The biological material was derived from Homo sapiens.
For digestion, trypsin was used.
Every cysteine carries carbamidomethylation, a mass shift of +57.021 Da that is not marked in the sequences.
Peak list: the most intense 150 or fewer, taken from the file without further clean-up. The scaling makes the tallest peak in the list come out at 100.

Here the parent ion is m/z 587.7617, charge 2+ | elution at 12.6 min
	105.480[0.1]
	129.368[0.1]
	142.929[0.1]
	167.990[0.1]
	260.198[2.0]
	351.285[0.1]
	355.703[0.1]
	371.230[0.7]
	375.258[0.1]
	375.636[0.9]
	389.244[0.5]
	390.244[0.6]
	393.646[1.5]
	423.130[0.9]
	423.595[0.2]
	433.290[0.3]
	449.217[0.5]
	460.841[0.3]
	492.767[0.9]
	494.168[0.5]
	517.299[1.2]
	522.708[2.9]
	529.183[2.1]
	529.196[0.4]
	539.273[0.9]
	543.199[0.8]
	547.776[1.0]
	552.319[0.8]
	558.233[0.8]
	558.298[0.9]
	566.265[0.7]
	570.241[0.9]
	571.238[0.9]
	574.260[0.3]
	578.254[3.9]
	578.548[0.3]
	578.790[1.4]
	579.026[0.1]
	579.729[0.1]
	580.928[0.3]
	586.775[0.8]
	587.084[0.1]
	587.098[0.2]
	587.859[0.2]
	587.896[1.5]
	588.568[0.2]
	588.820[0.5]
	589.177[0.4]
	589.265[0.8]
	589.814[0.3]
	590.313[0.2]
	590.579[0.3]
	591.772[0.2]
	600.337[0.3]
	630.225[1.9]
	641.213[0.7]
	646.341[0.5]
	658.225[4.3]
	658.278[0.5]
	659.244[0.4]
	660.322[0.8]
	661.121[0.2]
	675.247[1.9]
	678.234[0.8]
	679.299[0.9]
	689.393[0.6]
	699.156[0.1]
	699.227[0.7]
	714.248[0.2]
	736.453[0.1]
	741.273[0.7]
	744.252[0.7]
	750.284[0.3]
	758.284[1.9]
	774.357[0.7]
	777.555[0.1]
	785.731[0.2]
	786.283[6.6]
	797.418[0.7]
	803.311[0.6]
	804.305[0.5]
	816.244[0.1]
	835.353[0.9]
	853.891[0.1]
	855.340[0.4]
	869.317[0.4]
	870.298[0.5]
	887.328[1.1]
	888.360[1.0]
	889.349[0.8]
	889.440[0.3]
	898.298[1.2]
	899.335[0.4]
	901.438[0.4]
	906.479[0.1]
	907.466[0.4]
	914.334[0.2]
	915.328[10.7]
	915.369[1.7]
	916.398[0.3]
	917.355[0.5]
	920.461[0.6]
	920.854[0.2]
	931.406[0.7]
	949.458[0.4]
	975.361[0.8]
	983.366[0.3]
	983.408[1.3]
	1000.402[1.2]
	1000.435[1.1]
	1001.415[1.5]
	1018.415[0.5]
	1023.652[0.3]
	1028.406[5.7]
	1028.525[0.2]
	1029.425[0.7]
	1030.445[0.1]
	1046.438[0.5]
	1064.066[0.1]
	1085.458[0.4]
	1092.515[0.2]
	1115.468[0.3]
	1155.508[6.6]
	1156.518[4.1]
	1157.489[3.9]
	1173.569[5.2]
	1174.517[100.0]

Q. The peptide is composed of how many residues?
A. 8 residues in total.

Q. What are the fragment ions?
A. y2 +LK (260.198), y3 +E (389.244), y4 +Q (517.299), y5 +E (646.341), y7 +Y[Phospho]E (1018.415), b3 +RY[Phospho]E (529.183), b4 +E (658.225), b5 +Q (786.283), b5(2+) (393.646), b6 +E (915.328), b7 +L (1028.406), y3-H2O (371.230), y7-H2O (1000.402), b6-NH3 (898.298), a4 (630.225), a5 (758.284), a6 (887.328), precursor (1174.517)

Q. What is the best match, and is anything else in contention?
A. RY[Phospho]EEQELK
Conf.: 99%

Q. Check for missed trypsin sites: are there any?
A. Count: 1. Location: after R1.

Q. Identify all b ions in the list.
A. b3, b4, b5, b6 and b7.

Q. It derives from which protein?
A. Zinc finger CCCH domain-containing protein 13 (ZC3H13, Q5T200), residues 904 to 911.